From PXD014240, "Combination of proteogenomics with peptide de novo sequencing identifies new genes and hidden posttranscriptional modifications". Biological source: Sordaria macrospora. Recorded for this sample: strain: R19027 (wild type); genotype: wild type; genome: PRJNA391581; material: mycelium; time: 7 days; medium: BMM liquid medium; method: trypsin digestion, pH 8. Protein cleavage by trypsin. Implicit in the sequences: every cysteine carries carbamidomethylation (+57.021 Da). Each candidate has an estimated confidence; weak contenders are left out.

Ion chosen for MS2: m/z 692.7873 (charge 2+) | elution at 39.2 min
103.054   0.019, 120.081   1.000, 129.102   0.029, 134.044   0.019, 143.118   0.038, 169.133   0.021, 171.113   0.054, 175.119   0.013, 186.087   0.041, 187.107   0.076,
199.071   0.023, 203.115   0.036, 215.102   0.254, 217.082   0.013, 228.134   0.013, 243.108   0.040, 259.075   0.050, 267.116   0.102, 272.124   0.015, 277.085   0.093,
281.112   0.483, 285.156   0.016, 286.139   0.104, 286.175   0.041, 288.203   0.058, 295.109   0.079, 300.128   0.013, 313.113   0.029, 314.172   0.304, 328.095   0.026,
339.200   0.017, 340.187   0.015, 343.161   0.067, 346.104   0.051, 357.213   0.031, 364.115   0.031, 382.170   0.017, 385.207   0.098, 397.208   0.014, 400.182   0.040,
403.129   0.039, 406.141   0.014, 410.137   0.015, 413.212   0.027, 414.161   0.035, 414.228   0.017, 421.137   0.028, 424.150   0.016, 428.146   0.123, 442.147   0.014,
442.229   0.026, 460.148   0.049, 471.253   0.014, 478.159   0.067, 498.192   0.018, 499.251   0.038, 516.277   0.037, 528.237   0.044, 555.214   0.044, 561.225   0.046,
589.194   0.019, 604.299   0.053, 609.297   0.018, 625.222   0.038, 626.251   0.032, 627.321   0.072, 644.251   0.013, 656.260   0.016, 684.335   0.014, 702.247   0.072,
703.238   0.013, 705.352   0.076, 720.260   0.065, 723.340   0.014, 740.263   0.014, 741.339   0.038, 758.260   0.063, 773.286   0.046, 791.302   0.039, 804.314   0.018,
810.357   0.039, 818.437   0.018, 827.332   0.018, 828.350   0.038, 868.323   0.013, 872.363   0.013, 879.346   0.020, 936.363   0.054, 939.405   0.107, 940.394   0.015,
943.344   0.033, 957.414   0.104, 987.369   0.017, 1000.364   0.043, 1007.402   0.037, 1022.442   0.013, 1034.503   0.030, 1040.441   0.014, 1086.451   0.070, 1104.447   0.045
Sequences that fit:
  VDVAGGQGGSEM[+15.9949]FD, probability 99%
PTMs: oxidation on M12; Formula: C56H85N15O24S; Bond coverage: 11 of 13; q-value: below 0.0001; Observed mass: 1383.560 Da
Explained peaks:
| m/z | ion |
|---|---|
| 120.08 | imm. F |
| 134.04 | y_1 |
| 143.12 | internal-VA-CO |
| 171.11 | internal-VA |
| 186.09 | internal-GQ |
| 187.11 | a_2 |
| 199.07 | internal-SE-H2O |
| 215.10 | b_2 |
| 217.08 | internal-SE |
| 228.13 | internal-VAG |
| 243.11 | internal-GGQ |
| 259.08 | internal-EM[+15.9949]-H2O |
| 267.12 | internal-M[+15.9949]F-CO |
| 277.09 | internal-EM[+15.9949] |
| 281.11 | y_2 |
| 285.16 | internal-VAGG |
| 286.14 | internal-DVA |
| 286.18 | a_3 |
| 295.11 | internal-M[+15.9949]F |
| 300.13 | internal-GGQG |
| 314.17 | b_3 |
| 343.16 | internal-DVAG |
| 346.10 | internal-SEM[+15.9949]-H2O |
| 357.21 | a_4 |
| 364.12 | internal-SEM[+15.9949] |
| 385.21 | b_4 |
| 406.14 | internal-EM[+15.9949]F-H2O |
| 410.14 | y_3-H2O |
| 421.14 | internal-GSEM[+15.9949] |
| 424.15 | internal-EM[+15.9949]F |
| 428.15 | y_3 |
| 442.23 | b_5 |
| 471.25 | a_6 |
| 499.25 | b_6 |
| 609.30 | b_7-H2O |
| 684.34 | b_8 |
| 723.34 | b_9-H2O |
| 740.26 | y_7-H2O |
| 741.34 | b_9 |
| 758.26 | y_7 |
| 868.32 | y_8-H2O |
| 879.35 | y_9-CH4SO |
| 936.36 | y_10-CH4SO |
| 939.41 | b_11-H2O |
| 940.39 | b_11-NH3 |
| 943.34 | y_9 |
| 957.41 | b_11 |
| 1000.36 | y_10 |
| 1007.40 | y_11-CH4SO |
| 1086.45 | b_12-H2O |
| 1104.45 | b_12 |
Another precursor seems to contribute: QHTNYNSPVTDLTSNDLR/3 at m/z 692.33, with y_1 175.12, y_2 288.20, y_5 604.30, y_6 705.35, y_7 818.44, y_9 1034.50